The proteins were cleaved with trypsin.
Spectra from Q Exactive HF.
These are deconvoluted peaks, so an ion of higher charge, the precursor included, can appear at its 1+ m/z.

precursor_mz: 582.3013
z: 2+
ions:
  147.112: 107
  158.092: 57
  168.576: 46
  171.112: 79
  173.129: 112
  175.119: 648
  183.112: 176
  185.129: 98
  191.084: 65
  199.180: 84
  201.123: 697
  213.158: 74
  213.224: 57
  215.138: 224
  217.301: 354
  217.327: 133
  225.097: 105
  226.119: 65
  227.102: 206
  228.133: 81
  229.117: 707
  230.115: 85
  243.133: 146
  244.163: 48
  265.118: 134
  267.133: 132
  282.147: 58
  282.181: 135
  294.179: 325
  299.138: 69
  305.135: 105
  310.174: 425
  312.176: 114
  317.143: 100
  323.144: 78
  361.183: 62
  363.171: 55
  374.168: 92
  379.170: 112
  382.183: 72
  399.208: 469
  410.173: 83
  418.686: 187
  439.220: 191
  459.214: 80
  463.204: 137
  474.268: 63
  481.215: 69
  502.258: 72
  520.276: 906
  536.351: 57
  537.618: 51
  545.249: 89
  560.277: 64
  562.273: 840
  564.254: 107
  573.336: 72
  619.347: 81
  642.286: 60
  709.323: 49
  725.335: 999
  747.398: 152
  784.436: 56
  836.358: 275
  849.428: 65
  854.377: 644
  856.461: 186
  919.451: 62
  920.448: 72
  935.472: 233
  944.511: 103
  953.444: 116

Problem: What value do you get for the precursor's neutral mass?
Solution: From (m/z − 1.00728) × 2 we get 1162.588 Da.

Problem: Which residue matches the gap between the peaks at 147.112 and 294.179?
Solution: Gap 147.067: phenylalanine (F), residue mass 147.068.

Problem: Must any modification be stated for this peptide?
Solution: No reportable modification.

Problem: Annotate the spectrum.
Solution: 147.11 y1, 294.18 y2, 520.28 y4, 619.35 y5, 310.17 y5++, 747.40 y7, 935.47 y9, 229.12 b2, 545.25 b6, 502.26 y4-H2O, 201.12 a2, 228.13 int GAV, 317.14 int STGA, 374.17 int PEF

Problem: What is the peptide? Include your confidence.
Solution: VESTGAVPEFK (confidence 99%)